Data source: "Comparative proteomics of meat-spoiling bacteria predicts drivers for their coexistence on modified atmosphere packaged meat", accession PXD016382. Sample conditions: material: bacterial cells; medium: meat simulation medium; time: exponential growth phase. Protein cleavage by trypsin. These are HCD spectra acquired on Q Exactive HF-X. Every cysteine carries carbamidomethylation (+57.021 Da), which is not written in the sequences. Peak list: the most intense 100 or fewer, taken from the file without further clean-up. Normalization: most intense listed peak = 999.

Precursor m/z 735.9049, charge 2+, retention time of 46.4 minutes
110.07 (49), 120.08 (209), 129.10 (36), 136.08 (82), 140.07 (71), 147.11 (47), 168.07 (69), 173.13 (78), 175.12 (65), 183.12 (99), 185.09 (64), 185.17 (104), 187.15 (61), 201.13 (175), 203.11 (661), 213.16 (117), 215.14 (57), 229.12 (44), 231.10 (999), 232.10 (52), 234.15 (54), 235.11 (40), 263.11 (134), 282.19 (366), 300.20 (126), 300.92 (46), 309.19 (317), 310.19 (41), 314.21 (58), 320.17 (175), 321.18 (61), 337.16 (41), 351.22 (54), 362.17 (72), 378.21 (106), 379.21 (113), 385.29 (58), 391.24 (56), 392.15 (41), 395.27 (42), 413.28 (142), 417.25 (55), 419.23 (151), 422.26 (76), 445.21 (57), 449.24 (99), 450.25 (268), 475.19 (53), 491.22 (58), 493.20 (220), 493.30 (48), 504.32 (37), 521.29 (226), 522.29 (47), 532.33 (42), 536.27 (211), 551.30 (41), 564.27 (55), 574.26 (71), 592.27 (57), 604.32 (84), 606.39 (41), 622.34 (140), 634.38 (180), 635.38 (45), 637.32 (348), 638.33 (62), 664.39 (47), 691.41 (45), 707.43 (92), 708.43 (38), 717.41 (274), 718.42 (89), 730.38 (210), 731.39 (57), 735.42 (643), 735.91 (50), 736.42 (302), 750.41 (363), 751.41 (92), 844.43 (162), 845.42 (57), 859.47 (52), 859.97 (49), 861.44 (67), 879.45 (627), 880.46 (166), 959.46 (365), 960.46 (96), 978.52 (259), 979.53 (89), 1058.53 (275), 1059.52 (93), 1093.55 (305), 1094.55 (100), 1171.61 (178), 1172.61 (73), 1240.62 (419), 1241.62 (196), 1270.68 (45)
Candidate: VTVLVDNPTDIER - confident
PTMs: none
Calculated mass: 1469.7726 Da
Precursor error: +15.4 ppm
Intensity explained: 20%
Cleavages seen: 8 of 12
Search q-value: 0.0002
Protein: LysR family transcriptional regulator (BTBSAS_20167, A0A1D2KZ27)
Position in protein: 120-132
Species: Brochothrix thermosphacta
Neutral mass: 1469.795 Da
Order not shown by the fragments: V1-T2, P8-D10, I11-E12
Assignments: a2 173.13 | y1 175.12 | b2-H2O 183.12 | b2 201.13 | b3-H2O 282.19 | b3 300.20 | a4 385.29 | b4-H2O 395.27 | b4 413.28 | y3 417.25 | y6 730.38 | y6 M+1 731.39 | precursor 2+ 735.91 | y7 844.43 | y7 M+1 845.42 | y8 959.46 | y8 M+1 960.46 | y9 1058.53 | y9 M+1 1059.52 | y10 1171.61 | y10 M+1 1172.61 | y11 1270.68
Probably co-isolated: TEFDVELTSAGSSK [z=2] - y1 147.11 | b2 231.10 | y2 234.15 | y3 321.18 | y5 449.24 | b4 493.20 | y6 536.27 | b5 592.27 | y7 637.32 | y8 750.41 | y9 879.45 | y10 978.52 | y11 1093.55 | y12 1240.62